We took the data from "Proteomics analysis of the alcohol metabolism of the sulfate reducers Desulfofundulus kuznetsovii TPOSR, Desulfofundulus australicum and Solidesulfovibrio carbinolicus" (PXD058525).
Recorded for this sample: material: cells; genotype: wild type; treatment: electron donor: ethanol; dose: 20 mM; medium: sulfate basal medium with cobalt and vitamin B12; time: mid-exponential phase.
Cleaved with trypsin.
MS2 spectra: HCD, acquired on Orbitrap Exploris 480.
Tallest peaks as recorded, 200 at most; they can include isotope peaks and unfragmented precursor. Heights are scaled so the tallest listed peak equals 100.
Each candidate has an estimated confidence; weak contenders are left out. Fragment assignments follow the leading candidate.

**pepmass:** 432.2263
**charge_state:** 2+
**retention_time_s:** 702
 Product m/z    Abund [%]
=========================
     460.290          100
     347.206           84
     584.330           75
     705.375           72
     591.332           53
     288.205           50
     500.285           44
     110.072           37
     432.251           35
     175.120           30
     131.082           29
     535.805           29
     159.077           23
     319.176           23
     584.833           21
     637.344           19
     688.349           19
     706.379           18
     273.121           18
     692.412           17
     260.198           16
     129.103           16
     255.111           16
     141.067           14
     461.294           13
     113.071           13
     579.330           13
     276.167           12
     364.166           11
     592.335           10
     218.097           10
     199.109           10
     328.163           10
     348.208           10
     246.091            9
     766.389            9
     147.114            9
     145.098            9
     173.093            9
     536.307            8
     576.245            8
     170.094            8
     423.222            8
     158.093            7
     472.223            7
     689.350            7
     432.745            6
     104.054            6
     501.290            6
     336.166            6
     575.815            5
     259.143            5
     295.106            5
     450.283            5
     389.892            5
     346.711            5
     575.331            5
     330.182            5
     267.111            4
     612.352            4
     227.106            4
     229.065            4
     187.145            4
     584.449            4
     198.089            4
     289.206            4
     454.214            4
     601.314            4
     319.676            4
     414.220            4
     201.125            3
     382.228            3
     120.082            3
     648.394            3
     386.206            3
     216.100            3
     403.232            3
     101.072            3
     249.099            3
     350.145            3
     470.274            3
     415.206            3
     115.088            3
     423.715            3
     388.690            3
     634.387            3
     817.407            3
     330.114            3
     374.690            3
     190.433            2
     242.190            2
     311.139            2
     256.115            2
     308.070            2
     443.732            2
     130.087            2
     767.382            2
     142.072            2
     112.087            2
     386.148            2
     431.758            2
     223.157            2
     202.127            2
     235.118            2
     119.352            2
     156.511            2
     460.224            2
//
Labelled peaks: 175.120 y1; 276.167 y2; 347.206 y3; 460.290 y4; 591.332 y5; 705.375 y6; 159.077 b2; 273.121 b3; 158.093 y1-NH3; 259.143 y2-NH3; 330.182 y3-NH3; 688.349 y6-NH3; 141.067 b2-H2O; 255.111 b3-H2O; 386.148 b4-H2O; 131.082 a2; 423.222 parent-H2O++; 423.715 parent-NH3++; 145.098 int(AT-CO); 173.093 int(AT); 198.089 int(TN-H2O); 216.100 int(TN); 218.097 int(NM-CO); 246.091 int(NM); 460.224 int(TNML); 104.054 imm(M); 112.087 imm(R-NH3); 142.072 b2-H2O 13C; 256.115 b3-H2O 13C; 348.208 y3 13C; 461.294 y4 13C; 592.335 y5 13C; 689.350 y6-NH3 13C; 706.379 y6 13C
Best match: GTNMLATR
Est. probability: 0.99
Lower-ranked matches: none
Molecular formula: C34H62N12O12S
Matched intensity: 48%
Bonds covered: 6 of 7
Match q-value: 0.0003
Observed mass: 862.438 Da
Residues the ladder does not order: G1-T2